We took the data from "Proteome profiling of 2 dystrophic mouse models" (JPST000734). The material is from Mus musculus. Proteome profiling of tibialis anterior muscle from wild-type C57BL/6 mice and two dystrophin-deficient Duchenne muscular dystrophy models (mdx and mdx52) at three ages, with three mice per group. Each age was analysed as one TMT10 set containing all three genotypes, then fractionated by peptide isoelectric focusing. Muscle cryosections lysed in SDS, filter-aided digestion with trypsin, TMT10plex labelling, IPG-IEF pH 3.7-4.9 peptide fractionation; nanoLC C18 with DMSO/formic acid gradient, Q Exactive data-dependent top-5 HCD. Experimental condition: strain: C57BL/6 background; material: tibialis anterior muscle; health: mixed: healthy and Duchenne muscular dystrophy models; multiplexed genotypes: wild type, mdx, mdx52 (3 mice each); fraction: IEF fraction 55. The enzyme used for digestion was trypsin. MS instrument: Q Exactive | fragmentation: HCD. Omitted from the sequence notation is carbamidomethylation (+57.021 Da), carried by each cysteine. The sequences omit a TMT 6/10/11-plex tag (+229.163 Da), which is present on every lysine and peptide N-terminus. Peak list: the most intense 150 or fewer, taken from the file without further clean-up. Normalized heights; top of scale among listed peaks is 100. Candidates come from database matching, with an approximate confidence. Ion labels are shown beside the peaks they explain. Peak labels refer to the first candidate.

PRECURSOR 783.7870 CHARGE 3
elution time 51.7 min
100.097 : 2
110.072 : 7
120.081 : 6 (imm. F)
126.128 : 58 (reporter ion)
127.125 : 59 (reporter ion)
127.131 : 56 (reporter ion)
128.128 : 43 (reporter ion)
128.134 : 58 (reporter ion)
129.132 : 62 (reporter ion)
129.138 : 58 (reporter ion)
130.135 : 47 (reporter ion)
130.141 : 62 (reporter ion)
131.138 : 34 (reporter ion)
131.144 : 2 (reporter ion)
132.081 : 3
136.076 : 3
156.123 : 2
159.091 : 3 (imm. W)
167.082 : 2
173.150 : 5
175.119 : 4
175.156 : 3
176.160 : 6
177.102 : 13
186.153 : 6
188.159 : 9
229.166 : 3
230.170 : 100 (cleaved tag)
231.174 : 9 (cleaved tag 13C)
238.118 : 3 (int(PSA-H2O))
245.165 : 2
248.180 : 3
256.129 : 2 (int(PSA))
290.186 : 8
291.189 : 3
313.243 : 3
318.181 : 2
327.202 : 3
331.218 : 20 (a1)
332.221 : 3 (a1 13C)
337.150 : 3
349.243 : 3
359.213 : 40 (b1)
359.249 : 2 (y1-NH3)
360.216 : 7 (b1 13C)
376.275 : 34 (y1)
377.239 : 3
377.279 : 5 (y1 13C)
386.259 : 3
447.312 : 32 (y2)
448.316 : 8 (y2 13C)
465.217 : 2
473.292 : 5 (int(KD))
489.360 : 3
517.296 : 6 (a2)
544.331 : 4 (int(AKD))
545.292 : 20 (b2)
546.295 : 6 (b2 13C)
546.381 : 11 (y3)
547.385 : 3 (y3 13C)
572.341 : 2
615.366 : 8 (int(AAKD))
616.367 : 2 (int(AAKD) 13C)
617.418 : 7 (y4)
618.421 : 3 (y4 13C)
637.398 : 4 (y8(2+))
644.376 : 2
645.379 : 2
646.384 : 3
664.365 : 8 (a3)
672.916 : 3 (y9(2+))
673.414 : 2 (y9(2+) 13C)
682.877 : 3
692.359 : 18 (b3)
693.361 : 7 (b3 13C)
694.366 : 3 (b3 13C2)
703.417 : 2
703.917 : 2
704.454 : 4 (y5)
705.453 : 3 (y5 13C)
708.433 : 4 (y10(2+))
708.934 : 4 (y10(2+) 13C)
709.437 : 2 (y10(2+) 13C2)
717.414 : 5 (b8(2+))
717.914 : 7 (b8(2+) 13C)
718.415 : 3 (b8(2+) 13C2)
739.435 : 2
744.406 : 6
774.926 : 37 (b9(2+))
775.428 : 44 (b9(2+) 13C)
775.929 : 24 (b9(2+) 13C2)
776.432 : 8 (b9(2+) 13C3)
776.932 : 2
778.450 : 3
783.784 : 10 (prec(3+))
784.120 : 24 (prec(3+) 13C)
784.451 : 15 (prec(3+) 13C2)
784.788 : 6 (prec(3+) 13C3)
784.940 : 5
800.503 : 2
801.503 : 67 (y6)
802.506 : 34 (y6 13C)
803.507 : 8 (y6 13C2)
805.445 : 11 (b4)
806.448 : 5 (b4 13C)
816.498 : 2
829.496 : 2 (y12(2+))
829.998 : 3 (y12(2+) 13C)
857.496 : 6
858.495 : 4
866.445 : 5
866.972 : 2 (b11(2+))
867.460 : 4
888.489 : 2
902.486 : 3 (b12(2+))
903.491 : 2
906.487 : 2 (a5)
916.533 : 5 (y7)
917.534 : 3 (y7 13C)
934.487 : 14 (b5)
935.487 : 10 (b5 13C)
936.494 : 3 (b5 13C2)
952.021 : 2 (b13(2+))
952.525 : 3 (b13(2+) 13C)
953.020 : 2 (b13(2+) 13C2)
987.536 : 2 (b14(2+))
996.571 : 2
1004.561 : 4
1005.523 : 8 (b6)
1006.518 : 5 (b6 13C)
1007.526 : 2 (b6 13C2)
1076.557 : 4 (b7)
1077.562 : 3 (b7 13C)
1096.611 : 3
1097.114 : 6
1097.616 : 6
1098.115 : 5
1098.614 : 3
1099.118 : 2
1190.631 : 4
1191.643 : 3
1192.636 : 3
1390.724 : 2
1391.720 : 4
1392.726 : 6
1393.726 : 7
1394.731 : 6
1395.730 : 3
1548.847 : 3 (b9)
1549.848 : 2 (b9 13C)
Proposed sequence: EWFLEAAKDPSAVAK 99%
Chemical formula: C101[13C]12H176N21[15N]3O29
Explained intensity: 85%
Bonds covered: 14 of 14
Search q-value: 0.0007
Precursor neutral mass: 2348.339 Da
Order taken from the database: none